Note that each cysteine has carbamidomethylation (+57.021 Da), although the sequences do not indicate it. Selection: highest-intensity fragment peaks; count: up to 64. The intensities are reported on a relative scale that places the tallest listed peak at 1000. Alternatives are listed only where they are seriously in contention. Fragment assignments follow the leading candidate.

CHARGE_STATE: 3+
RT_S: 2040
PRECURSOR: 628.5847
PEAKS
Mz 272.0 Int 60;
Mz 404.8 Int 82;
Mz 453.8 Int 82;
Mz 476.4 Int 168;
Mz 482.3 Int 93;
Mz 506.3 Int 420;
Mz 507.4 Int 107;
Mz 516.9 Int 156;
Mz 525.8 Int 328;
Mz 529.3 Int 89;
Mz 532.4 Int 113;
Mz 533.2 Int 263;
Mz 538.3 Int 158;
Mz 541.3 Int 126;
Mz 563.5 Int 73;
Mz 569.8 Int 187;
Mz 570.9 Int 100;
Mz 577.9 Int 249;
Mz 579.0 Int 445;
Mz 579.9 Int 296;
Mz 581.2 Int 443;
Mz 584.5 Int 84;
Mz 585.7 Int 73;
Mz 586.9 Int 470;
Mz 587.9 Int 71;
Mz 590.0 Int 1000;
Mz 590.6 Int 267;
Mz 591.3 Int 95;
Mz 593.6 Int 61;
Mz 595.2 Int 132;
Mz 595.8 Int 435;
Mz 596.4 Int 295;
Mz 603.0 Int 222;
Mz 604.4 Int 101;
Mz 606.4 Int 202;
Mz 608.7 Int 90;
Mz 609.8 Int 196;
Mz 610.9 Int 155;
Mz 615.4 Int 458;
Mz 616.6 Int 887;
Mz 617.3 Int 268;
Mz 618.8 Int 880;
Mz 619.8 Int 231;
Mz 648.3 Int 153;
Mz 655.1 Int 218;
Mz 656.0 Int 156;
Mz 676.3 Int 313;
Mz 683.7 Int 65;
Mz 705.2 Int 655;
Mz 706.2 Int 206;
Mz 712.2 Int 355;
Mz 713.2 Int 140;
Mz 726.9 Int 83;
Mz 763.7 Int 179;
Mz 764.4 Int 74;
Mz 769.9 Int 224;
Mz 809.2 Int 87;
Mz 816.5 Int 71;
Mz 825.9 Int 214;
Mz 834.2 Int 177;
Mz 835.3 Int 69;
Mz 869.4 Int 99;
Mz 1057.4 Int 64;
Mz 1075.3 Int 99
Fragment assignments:
ion	m/z
y(6)	533.2
y(7)	648.3
y(8)	705.2
y(9)	834.2
y(12)	1075.3
y(12) 2+	538.3
y(13) 2+	586.9
y(14) 2+	615.4
b(2)	272.0
b(5)	655.1
b(6)	712.2
b(7)	809.2
b(8) 2+	453.8
b(9) 2+	482.3
b(10) 2+	525.8
b(11) 2+	590.0
b(12) 2+	618.8
b(13) 2+	676.3
b(17) 2+	825.9
b(18) 2+	869.4
y(12)-H2O	1057.4
b(8)-H3PO4 2+	404.8
b(11)-H3PO4 2+	541.3
b(11)-H2O 2+	581.2
b(12)-H3PO4 2+	569.8
b(12)-H2O 2+	609.8
prec-H3PO4 3+	595.8
y(8) iso1	706.2
b(6) iso1	713.2
y(9) iso1	835.3
Ranking:
* RDS[+79.9663]SEGPPGSEGDGGGQSK, probability 0.70
* RDSS[+79.9663]EGPPGSEGDGGGQSK, probability 0.30
The fragments leave the site open.
Source protein: SNF-related serine/threonine-protein kinase (Snrk, Q8VDU5)
Taxon: Mus musculus
Precursor neutral mass: 1882.732 Da

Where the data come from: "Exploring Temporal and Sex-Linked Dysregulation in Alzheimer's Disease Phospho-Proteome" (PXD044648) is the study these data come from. The sample was prepared from Mus musculus. Hippocampus lysed in 2% SDS with protease/phosphatase inhibitors, FASP digestion with LysC/trypsin, C18 desalting, TiO2 phosphopeptide enrichment; 300 ng injected, randomized; NanoAcquity UPLC with Orbitrap Elite LC-MS/MS. The sample: material: hippocampus; time: 9 months of age; extract: TiO2-enriched phosphopeptides. For digestion, trypsin was used. Instrument = LTQ Orbitrap Elite; fragmentation = CID. Low-resolution MS/MS; allow 0.5 m/z on fragment masses.